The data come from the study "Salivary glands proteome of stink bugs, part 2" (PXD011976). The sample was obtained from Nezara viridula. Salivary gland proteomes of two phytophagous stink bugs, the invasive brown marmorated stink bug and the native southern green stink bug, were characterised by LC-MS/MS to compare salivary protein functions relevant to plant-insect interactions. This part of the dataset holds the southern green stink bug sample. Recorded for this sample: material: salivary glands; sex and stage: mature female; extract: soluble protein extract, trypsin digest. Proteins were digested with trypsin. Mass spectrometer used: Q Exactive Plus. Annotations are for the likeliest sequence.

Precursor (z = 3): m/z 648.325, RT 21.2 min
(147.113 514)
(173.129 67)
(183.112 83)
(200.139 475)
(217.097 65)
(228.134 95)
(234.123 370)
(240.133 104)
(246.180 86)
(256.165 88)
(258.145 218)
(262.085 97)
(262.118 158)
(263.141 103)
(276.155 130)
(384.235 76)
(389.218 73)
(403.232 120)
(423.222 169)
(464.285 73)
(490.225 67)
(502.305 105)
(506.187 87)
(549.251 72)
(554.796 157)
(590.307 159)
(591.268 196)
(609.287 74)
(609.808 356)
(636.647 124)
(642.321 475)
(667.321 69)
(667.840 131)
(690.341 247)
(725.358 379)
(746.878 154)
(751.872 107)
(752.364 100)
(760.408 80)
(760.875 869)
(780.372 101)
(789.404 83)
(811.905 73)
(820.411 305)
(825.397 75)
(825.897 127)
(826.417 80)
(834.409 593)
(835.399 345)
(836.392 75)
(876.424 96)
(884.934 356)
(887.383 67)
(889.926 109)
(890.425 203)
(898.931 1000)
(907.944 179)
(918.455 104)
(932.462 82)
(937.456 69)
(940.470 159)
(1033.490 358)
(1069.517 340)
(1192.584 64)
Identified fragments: y1 (147.11), a2 (200.14), b2 (228.13), y2-H2O (258.15), y2 (276.16), b3 (384.24), y3 (423.22), b9++ (554.80), y5 (609.29), y10++ (609.81), precursor-H2O+++ (642.32), y11++ (667.32), b11++ (667.84), b6 (725.36), b13-H2O++ (751.87), b13-NH3++ (752.36), b13++ (760.88), y13++ (780.37), b14-H2O++ (825.40), b14-NH3++ (825.90), b14++ (834.41), b15-H2O++ (889.93), b15-NH3++ (890.43), b15++ (898.93)
Peptide: QVRPEDNLRPEGEFEK
Assignment confidence: almost certain, 99%
Formula: C83H131N25O29
Theoretical neutral mass: 1941.9545 Da
Explained intensity: 54%
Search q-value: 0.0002
From protein: Uncharacterized protein (NEZAVI_LOCUS3782, A0A9P0H2R7)
Residues whose order the peaks leave open: Q1-V2, P4-E5, N7-R9, P10-E11, G12-E13